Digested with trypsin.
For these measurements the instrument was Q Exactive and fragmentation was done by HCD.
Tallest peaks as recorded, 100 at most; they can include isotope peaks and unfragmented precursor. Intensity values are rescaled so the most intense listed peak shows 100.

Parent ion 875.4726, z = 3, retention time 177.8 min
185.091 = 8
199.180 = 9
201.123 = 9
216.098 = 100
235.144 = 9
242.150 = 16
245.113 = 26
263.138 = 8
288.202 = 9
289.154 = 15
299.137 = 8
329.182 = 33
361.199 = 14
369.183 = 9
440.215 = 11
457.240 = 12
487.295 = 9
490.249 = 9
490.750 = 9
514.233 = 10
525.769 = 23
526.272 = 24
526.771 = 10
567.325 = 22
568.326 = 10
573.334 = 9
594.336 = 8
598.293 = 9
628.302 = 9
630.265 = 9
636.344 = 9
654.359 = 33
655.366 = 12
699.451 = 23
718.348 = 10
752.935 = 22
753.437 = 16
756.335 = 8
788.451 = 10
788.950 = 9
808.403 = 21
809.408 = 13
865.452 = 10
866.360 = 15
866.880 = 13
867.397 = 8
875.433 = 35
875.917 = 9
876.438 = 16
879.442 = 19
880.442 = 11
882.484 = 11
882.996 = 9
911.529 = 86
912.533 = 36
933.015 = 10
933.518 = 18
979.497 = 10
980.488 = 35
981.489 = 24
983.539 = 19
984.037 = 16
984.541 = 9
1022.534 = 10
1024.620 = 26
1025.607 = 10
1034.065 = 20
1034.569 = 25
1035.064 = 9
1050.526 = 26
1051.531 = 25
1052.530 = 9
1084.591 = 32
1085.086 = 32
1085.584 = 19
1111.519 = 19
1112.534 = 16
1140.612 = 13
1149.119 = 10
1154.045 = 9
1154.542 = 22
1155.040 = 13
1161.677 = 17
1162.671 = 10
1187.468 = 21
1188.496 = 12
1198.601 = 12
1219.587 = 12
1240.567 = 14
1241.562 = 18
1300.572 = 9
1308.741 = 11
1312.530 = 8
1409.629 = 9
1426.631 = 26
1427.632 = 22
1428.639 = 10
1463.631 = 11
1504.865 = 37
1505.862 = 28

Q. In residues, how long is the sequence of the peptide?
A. A total of 24 residues.

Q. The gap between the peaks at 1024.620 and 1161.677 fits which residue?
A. Peak-to-peak difference 137.057; matches histidine (H), residue mass 137.059.

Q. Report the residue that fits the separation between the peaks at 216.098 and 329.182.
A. Observed 113.084, residue mass 113.084, matched to leucine or isoleucine (L/I).

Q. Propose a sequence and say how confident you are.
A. TNLQTTTTSTAPVFHLPDLVAIQR, almost certain

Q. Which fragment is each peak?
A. b2+ 216.10; y8+ 911.53; y13+ 1504.87; y8+ M+1 912.53; b3+ 329.18; y20++ 1084.59; y20++ M+1 1085.09; y13+ M+1 1505.86; y9+ 1024.62; y19++ M+1 1034.57; y6+ 699.45; y13++ 752.94; y19++ 1034.07; y18++ 983.54; y20++ M+2 1085.58; y17++ M+1 933.52; y10+ 1161.68; y13++ M+1 753.44; y18++ M+1 984.04; b4+ 457.24; y16++ 882.48; y11+ 1308.74; b4-NH3+ 440.22; y17++ 933.02; y14++ 788.45; y10+ M+1 1162.67; y18++ M+2 984.54; y4+ 487.30; y14++ M+1 788.95; y19++ M+2 1035.06; internal PVFHL 594.34

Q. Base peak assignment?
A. The annotation at m/z 216.098 is b2+, which stands for the first 2 residues (TN), charge 1+.

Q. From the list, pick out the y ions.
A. y4, y6, y8, y9, y10, y11, y13, y14, y16, y17, y18, y19 and y20.

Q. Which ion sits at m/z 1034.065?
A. mz=1034.065; ion=y19++; description=the last 19 residues (TTTSTAPVFHLPDLVAIQR), charge 2+